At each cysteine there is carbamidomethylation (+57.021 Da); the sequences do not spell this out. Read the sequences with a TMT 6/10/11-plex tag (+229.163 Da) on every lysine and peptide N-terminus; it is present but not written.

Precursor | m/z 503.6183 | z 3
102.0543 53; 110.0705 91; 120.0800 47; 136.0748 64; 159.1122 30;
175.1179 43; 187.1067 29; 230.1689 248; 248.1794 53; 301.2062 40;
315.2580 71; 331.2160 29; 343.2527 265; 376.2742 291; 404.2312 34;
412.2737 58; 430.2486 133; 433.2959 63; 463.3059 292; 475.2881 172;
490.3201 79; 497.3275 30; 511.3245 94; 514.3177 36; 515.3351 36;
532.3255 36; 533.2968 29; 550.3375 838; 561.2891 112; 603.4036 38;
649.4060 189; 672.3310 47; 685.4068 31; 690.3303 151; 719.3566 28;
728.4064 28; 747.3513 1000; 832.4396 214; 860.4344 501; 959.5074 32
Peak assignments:
mz,ion
747.35,b5
550.34,y3
860.43,b6
463.31,y2
376.27,y1
230.17,intact tag
832.44,a6
649.41,y4
690.33,b4
430.25,b2
561.29,b3
102.05,imm(E)
301.21,b1
532.33,y3-18
959.51,b7
159.11,internal-VS-28
187.11,internal-VS
533.30,a3
719.36,a5
Putative peptide: AEMEGLVSSK, 0.99
PTMs: only the fixed ones
Calculated mass: 1507.8322 Da
Precursor mass error: +0.6 ppm
Bond coverage: 9 of 9
From protein: Myosin heavy chain 11 (MYH11, A0ABI7XLU1)
Position in protein: 1518-1527
Order not shown by the fragments: none

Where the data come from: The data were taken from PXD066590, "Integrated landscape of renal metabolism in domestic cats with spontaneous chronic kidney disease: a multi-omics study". The sample originates from Felis catus. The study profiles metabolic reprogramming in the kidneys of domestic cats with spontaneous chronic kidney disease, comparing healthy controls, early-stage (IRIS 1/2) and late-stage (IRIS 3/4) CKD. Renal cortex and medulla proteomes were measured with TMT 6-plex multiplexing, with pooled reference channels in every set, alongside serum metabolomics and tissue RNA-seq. Sample details: material: kidney cortex. The protease here was trypsin. The experiment used Orbitrap Fusion Lumos as its mass spectrometer.